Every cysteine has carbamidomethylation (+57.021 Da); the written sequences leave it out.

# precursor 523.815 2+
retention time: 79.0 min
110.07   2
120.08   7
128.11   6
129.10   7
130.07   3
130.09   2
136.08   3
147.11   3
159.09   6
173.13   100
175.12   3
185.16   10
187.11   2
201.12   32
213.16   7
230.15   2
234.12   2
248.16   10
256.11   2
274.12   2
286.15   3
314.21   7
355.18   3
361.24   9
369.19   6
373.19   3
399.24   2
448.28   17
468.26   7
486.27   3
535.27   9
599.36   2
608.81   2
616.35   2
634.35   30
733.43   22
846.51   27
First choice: SIIVWSLTK 99%
Modified residues: none
Formula: C50H83N11O13
Cleavages seen: 7 of 8
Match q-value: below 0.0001
Measured neutral mass: 1045.615 Da
Annotated peaks: 129.10 -> y1-H2O, 130.09 -> y1-NH3, 147.11 -> y1, 159.09 -> Imm-W, 173.13 -> a2, 185.16 -> internal IV-CO, 201.12 -> b2, 213.16 -> internal IV, 230.15 -> y2-H2O, 248.16 -> y2, 256.11 -> internal WS-H2O, 274.12 -> internal WS, 286.15 -> internal VW, 314.21 -> b3, 355.18 -> internal VWS-H2O, 361.24 -> y3, 373.19 -> internal VWS, 399.24 -> internal IVW, 448.28 -> y4, 486.27 -> internal IVWS, 599.36 -> b5, 616.35 -> y5-H2O, 634.35 -> y5, 733.43 -> y6, 846.51 -> y7

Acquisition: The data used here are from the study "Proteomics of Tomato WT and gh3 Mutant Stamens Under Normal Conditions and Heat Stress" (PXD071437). The sample derives from Solanum lycopersicum. Recorded for this sample: strain: Micro-Tom; material: stamens from 10 mm floral buds. Enzymatic digestion was performed using trypsin. What were the spectra measured on? Q Exactive.